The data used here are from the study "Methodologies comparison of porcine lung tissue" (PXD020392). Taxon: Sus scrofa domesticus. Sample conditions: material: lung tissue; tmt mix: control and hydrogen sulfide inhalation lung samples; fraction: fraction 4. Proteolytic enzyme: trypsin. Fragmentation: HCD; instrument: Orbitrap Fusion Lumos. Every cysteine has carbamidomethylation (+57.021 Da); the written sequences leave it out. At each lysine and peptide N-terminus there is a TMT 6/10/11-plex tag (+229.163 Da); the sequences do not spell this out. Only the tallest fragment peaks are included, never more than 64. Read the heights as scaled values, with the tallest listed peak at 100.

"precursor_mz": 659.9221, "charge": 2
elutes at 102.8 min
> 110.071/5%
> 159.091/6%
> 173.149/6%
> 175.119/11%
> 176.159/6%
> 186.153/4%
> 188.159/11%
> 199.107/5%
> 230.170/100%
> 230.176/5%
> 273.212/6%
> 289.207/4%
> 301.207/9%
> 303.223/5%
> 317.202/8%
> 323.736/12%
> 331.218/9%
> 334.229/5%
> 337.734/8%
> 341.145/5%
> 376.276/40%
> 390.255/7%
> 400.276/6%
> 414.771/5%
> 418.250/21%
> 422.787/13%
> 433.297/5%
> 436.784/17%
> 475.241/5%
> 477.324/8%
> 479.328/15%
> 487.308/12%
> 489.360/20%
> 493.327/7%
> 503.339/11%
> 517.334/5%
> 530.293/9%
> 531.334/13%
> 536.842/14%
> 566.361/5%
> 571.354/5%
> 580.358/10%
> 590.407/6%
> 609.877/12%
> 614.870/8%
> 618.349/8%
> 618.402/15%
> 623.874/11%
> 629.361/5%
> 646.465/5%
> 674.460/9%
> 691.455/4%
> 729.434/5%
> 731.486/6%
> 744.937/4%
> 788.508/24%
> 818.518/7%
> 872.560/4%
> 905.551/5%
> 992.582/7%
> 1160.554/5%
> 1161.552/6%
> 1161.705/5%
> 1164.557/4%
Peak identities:
- 376.276: y1
- 477.324: y2
- 590.407: y3
- 691.455: y4
- 788.508: y5
- 331.218: b1
- 418.250: b2
- 531.334: b3
- 729.434: b5
- 303.223: a1
- 390.255: a2
- 503.339: a3
- 230.170: cleaved tag
Match: TSLPTLTK, probability 99%
Modified residues: only the fixed ones
Calculated monoisotopic mass: 1317.8273 Da
Error: +1.7 ppm
Intensity explained: 39%
Backbone bonds with an ion: 7 of 7
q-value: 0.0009
Precursor neutral mass: 1317.830 Da
Order taken from the database: none
Another precursor seems to contribute: SKPTISSSIELK [z=3] - y2 489.360, y3 618.402, b2 674.460, y4 731.486, y5 818.518, b4 872.560, y6 905.551, y7 992.582